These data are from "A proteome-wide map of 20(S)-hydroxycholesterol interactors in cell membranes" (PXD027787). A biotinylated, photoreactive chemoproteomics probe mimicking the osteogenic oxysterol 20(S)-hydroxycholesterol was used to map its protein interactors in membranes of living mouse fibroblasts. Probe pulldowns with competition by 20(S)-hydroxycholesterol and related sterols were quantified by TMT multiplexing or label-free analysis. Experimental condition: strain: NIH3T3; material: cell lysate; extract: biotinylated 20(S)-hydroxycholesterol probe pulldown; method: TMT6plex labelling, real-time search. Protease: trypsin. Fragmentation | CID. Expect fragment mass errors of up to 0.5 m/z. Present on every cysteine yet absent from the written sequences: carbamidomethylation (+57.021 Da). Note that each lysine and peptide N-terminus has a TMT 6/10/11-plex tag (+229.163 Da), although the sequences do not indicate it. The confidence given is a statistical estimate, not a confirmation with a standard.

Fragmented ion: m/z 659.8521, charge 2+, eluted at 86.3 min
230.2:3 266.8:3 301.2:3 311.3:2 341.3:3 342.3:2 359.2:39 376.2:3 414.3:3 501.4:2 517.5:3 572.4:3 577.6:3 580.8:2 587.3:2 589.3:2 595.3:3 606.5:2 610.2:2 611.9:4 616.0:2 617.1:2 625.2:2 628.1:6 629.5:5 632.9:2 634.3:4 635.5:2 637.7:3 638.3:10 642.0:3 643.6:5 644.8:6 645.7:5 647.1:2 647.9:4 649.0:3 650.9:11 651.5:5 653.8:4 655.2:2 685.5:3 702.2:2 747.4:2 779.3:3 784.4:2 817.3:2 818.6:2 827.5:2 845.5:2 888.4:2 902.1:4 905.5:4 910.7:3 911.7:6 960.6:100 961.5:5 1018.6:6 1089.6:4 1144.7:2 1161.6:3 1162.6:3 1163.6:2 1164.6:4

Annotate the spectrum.
y3+ +PSR at 359.2, y5+ +CD at 634.3, y6+ +L at 747.4, y8+ +SA at 905.5, y9+ +L at 1018.6, b1+ +A at 301.2, b2+ +L at 414.3, b3+ +S at 501.4, b4+ +A at 572.4, b5+ +L at 685.5, b6+ +C at 845.5, b7+ +D at 960.6, y3-H2O+ at 341.3, b6-H2O+ at 827.5, precursor-H2O++ at 650.9, b7+ isotope at 961.5

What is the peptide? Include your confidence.
1. ALSALCDPSR - 0.99